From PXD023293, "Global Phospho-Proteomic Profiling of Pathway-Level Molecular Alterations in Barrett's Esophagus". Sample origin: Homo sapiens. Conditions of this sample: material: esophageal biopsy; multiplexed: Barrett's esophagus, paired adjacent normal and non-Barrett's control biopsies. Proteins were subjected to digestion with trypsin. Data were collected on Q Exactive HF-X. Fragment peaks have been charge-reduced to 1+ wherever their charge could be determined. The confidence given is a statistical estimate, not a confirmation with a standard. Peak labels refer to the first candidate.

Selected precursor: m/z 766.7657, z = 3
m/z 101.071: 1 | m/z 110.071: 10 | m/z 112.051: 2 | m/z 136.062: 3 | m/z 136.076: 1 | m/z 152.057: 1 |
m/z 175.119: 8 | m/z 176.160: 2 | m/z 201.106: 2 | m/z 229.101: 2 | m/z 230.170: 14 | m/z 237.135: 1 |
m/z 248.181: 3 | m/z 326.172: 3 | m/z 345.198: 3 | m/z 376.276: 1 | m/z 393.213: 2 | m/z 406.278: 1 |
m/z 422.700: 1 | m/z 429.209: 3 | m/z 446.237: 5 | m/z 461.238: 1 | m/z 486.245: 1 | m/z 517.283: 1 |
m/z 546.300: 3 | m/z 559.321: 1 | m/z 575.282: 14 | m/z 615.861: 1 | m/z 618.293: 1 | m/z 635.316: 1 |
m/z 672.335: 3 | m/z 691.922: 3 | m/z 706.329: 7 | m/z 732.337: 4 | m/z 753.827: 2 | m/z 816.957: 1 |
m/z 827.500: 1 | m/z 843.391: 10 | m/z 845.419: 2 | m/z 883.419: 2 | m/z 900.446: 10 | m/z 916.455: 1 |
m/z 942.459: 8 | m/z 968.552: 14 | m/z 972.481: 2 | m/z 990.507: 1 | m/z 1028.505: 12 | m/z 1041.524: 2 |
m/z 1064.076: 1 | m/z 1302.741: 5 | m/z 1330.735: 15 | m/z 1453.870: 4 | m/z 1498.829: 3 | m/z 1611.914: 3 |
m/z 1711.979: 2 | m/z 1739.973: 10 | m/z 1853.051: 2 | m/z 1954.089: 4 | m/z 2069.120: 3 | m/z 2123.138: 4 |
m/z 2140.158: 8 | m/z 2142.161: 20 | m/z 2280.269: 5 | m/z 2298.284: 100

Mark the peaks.
precursor+ = 2298.284, b9+ = 1330.735, cleaved tag = 230.170, y9+ = 968.552, b13+ = 1739.973, y1+ = 175.119, a9+ = 1302.741, y4+ = 446.237, b5+ = 732.337, y17+ = 1954.089, y12+ = 1453.870, b12+ = 1611.914, y4-NH3+ = 429.209, y11++ = 691.922, b11+ = 1498.829, b1+ = 345.198, b14+ = 1853.051, a13+ = 1711.979, b6+ = 845.419, b4+ = 618.293, Imm-Q = 101.071, b7+ = 916.455, y5+ = 559.321

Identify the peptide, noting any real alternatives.
(+229.16)-DGSENLAGK(+229.16)PALQIPSSR
Match confidence: almost certain, 99%
Runners-up: none

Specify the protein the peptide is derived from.
WAS/WASL-interacting protein family member 2 (WIPF2, Q8TF74), residues 102 to 119.

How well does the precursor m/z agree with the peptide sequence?
The m/z calculates to 766.7654, so the error is +0.3 ppm.

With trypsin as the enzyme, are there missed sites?
None were missed.